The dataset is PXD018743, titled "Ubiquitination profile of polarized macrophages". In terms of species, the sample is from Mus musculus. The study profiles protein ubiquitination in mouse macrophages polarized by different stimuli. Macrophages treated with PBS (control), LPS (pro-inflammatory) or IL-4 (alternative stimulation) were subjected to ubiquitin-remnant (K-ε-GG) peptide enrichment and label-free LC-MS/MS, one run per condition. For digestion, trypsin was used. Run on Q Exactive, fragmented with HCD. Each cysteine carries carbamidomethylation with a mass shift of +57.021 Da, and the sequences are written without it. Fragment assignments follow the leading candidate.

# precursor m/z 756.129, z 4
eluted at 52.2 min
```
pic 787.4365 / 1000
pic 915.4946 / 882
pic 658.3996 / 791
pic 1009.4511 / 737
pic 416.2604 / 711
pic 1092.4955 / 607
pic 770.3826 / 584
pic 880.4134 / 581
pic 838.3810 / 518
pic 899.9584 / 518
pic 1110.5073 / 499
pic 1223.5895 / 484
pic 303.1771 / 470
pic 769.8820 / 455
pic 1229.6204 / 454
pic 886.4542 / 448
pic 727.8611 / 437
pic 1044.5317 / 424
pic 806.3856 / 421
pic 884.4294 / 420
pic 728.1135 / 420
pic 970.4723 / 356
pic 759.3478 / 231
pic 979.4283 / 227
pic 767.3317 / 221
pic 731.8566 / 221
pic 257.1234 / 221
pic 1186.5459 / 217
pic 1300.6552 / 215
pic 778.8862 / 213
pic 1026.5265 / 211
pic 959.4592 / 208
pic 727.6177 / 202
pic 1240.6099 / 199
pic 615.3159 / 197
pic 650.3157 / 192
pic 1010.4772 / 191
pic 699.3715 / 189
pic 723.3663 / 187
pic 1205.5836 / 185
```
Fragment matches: y2 +QR 303.1771, y3 +L 416.2604, y4 +K(gg) 658.3996, y5 +E 787.4365, y6 +Q 915.4946, y7 +E 1044.5317, y9 +GQ 1229.6204, y9^2 615.3159, y10 +A 1300.6552, y12^2 +QQ 778.8862, y13^2 +K(gg) 899.9584, y23^4 727.8611, b7 767.3317, b8 +L 880.4134, b9 +E 1009.4511, b10 +T 1110.5073, b11 +L 1223.5895, y7-18 1026.5265, y12-18^2 769.8820, y12-17^2 770.3826, b10-18 1092.4955, b11-18 1205.5836, internal-QQ 257.1234, y23^4 iso1 728.1135
Match: LDGSHQELETLK(gg)QQAGQEQEK(gg)LQR, probability 90%
Mods: a diglycine remnant of ubiquitin on K12 and a diglycine remnant of ubiquitin on K21
Theoretical neutral mass: 3020.4912 Da
Explained intensity: 72%
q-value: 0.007
Observed mass: 3020.487 Da
Residues whose order the peaks leave open: D2-E7, G16-Q17, Q23-R24